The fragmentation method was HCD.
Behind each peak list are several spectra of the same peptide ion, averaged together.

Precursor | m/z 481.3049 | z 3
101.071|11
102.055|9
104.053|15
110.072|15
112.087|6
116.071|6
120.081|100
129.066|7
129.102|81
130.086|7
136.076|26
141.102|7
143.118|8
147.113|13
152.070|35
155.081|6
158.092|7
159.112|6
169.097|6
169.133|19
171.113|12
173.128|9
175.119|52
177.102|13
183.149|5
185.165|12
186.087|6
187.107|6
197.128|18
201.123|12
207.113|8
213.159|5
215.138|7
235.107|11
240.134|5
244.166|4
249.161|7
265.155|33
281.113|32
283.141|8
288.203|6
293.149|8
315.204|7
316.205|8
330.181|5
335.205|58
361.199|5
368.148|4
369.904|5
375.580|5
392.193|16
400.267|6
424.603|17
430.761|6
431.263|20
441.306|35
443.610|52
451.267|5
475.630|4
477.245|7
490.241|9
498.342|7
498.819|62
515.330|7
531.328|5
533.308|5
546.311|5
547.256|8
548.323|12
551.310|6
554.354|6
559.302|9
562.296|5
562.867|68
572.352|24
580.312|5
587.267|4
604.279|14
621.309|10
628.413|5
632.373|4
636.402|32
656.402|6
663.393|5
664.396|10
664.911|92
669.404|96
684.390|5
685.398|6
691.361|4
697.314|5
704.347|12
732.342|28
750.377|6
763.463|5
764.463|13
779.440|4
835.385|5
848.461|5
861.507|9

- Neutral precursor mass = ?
  1440.893 Da, from (m/z − 1.00728) × 3.

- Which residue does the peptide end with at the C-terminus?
  The residue is arginine (R).

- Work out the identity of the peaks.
  112.087: imm R-NH3, 120.081: imm F, 143.118: a2+, 158.092: y1-NH3+, 171.113: b2+, 175.119: y1+, 375.580: y9+++, 400.267: y3+, 424.603: y10+++, 441.306: y7++, 443.610: y11+++, 475.630: p-NH3+++, 498.819: y8++, 554.354: y9-NH3++, 562.867: y9++, 636.402: y10++, 656.402: y11-NH3++, 664.911: y11++

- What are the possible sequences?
  * LGFKDVLIRPKR 99%